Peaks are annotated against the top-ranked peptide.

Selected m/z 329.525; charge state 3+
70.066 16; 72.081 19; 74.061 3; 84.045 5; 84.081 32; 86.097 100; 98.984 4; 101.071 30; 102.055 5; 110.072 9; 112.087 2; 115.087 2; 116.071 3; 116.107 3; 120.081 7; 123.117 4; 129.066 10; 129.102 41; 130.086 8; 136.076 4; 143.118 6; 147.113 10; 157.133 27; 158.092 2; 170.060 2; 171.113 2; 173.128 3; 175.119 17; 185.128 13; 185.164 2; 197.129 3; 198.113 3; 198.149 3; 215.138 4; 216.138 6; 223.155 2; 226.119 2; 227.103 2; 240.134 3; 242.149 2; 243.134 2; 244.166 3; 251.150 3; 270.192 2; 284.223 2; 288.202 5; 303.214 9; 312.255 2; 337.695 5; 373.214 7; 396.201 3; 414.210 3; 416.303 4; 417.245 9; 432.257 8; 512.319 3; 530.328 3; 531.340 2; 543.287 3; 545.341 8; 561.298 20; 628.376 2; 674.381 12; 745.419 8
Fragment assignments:
mz,ion
175.119,y1 +R
303.214,y2 +K
432.257,y3 +E
561.298,y4 +E
674.381,y5 +L
337.695,y5^2+
745.419,y6 +A
373.214,y6^2+
129.066,b2 +GA
242.149,b3 +L
158.092,y1-NH3
543.287,y4-H2O
101.071,a2
157.133,internal AL-CO
185.128,internal AL
215.138,internal LE-CO
243.134,internal LE
84.045,imm E-H2O
84.081,imm K-NH3
86.097,imm L/I
102.055,imm E
112.087,imm R-NH3
Best hit: GALALEEKR (very likely, 90%)
Modified residues: none | Calculated monoisotopic mass: 985.5556 Da | Explained intensity: 59%

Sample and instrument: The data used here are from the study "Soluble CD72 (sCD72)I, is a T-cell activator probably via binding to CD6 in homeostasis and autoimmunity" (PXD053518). Taxon: Homo sapiens. Activated CD4+ T cells incubated with V5-tagged sCD72, BS3 cross-linked, lysed, anti-V5 magnetic bead immunoprecipitation, peptide elution, SDS-PAGE silver stain, in-gel trypsin digestion, LC-MS/MS on Q Exactive, Proteome Discoverer. Sample conditions: material: activated CD4+ T cells; clinical group: healthy; extract: anti-V5 immunoprecipitation, in-gel tryptic digest. Protease for the digest: trypsin. The spectra come from Q Exactive HF, and fragmentation was by HCD.